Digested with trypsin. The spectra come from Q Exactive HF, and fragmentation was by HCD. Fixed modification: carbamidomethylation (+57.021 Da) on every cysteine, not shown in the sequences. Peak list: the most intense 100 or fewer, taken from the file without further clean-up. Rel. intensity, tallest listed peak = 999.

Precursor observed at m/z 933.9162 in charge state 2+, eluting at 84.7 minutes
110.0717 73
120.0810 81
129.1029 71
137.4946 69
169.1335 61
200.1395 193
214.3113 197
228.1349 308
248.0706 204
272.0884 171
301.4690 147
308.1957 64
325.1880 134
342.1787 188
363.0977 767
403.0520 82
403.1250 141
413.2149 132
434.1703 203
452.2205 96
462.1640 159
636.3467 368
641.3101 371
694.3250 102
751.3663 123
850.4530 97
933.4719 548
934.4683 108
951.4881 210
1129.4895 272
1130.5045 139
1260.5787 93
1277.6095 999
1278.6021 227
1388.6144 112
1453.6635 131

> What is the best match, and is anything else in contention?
{"SCDVQPNDTVDALYNR": "almost certain, 99%"}

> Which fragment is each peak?
200.1395 internal-VQ-CO, 228.1349 internal-VQ, 248.0706 b2, 325.1880 internal-VQP, 363.0977 b3, 434.1703 a4, 452.2205 y3, 462.1640 b4, 636.3467 y5, 694.3250 y12-H2O^2, 751.3663 y6, 850.4530 y7, 951.4881 y8, 1260.5787 y11-NH3, 1277.6095 y11, 1278.6021 y11+i

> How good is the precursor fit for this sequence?
Theoretical m/z = 933.9180, thus error = -1.9 ppm.